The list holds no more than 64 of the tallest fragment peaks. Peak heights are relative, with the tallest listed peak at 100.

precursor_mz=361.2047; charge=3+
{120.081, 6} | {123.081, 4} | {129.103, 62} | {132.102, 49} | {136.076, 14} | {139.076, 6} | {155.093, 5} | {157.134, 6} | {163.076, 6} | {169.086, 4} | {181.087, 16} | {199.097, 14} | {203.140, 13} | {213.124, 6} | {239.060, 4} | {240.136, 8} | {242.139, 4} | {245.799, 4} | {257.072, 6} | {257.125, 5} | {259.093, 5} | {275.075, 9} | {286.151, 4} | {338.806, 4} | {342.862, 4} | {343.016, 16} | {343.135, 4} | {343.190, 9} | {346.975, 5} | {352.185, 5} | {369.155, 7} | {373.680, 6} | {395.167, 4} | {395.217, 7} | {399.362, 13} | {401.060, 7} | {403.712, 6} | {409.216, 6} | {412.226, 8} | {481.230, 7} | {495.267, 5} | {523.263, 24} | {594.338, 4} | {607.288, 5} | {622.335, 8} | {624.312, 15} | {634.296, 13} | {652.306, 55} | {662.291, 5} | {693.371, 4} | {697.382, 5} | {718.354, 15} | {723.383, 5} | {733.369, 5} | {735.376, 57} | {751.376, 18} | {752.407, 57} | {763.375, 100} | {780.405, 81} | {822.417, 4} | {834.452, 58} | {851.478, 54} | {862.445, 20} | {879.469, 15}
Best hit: KEKEQHVAL
Posterior probability: 0.90
Competing matches: none
Modifications: none
Theoretical neutral mass: 1080.5928 Da
Error: -0.4 ppm
Share of listed intensity explained: 42%
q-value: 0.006
Source protein: Cyclin-dependent kinase 13 (CDK13, Q14004)
Peak annotations: 132.102 (y_1+) | 203.140 (y_2+) | 240.136 (b_2-H2O+) | 395.167 (int. EQH) | 523.263 (int. KEQH) | 752.407 (a_6+) | 763.375 (b_6-NH3+) | 780.405 (b_6+) | 851.478 (a_7+) | 862.445 (b_7-NH3+) | 879.469 (b_7+)

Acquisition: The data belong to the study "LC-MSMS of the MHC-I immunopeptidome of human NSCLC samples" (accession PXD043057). Source species: Homo sapiens. Recorded for this sample: material: lung tumor tissue; clinical group: non-small cell lung carcinoma; extract: MHC class I immunoprecipitation (W6/32), eluted peptides. These are peptides measured without any protease digest. MS used: orbitrap.